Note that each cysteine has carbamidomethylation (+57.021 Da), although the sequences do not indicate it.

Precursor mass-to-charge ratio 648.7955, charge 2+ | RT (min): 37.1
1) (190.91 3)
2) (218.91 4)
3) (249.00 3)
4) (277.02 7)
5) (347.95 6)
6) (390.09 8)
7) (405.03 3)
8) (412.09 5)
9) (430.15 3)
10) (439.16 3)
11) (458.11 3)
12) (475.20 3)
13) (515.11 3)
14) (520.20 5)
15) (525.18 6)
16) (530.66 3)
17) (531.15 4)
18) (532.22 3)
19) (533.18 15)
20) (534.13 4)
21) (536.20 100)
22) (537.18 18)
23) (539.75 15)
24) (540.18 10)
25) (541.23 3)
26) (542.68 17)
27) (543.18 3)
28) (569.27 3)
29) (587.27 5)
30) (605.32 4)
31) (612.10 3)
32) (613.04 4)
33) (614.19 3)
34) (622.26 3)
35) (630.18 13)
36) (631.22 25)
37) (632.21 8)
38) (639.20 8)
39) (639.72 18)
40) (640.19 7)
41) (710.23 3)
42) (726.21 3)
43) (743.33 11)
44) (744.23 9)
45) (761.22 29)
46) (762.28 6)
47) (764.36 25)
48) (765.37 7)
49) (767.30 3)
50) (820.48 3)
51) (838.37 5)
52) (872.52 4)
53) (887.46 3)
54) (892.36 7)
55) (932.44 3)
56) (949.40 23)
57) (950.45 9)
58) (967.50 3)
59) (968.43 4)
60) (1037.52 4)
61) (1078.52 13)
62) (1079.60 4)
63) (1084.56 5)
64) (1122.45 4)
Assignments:
* 536.20 = y4
* 761.22 = b7
* 631.22 = b6-17 or y5-18
* 764.36 = y6
* 949.40 = y8
* 639.72 = prec-18^2
* 537.18 = y4 M+1
* 539.75 = y9^2
* 533.18 = b5
* 630.18 = b6-18
* 1078.52 = y9
* 743.33 = b7-18
* 950.45 = y8 M+1
* 765.37 = y6 M+1
* 892.36 = y7
* 762.28 = b7 M+1
* 534.13 = b5 M+1
* 605.32 = y10^2
* 1079.60 = y9 M+1
* 1122.45 = b10
* 515.11 = b5-18
* 405.03 = b4
* 439.16 = y3
* 932.44 = y8-17
* 475.20 = y8^2
Best candidate: SMEGQDLPTYR
Match probability: 99%
Modified residues: none; Calculated mass: 1295.5816 Da; Mass error: -4.0 ppm; Bonds covered: 8 of 10; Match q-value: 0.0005; Measured neutral mass: 1295.576 Da; Stretches of unproven order: D6-L7, T9-Y10

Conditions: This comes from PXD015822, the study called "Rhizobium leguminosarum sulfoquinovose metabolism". The sample material stems from Rhizobium cf. leguminosarum. Experimental condition: material: whole cell lysate; treatment: sulfoquinovose. Enzyme: trypsin. The spectra come from LTQ Orbitrap Elite, and fragmentation was by CID. Fragment masses are of low resolution, good to about 0.5 m/z.